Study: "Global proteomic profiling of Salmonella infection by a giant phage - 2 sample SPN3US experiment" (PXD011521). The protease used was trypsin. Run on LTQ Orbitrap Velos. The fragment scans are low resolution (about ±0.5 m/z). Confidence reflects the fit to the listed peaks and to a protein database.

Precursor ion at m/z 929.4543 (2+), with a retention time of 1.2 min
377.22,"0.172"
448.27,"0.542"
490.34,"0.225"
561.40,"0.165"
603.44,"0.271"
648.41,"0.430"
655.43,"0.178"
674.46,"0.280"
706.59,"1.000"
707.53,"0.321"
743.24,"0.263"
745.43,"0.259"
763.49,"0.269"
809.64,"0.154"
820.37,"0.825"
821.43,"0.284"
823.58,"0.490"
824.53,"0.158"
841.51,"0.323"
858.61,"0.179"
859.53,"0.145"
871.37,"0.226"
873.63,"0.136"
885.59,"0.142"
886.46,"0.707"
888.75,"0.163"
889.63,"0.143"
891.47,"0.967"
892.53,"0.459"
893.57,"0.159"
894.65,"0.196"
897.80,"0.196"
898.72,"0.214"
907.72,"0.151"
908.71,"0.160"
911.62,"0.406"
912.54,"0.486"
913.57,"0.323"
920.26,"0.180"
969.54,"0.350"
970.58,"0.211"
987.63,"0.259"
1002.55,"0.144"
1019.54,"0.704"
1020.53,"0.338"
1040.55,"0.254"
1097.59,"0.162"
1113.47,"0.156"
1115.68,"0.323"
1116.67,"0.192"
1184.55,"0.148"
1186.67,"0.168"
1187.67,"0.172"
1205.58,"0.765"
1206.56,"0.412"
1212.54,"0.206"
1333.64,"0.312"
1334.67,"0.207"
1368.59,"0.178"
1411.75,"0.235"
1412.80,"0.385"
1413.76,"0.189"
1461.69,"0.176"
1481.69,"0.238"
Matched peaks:
706.59 → y13++
1115.68 → y10+
674.46 → y6+
603.44 → y5+
743.24 → b7+
745.43 → y7+
987.63 → y9+
1481.69 → b14+
1411.75 → y13+
871.37 → b8+
490.34 → y4+
1116.67 → y10+ M+1
858.61 → y8+
1368.59 → b13+
655.43 → b6-NH3+
377.22 → y3+
1186.67 → y11+
1097.59 → y10-H2O+
1113.47 → b10+
1184.55 → b11+
Candidates: {"SDEDPQAQELAALITEK": "99%"}
Mods: none | Error: -3.4 ppm | Bond coverage: 10 of 16 | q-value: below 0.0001 | Neutral mass: 1856.894 Da | Residues the ladder does not order: S1-D4, P5-Q6, T15-K17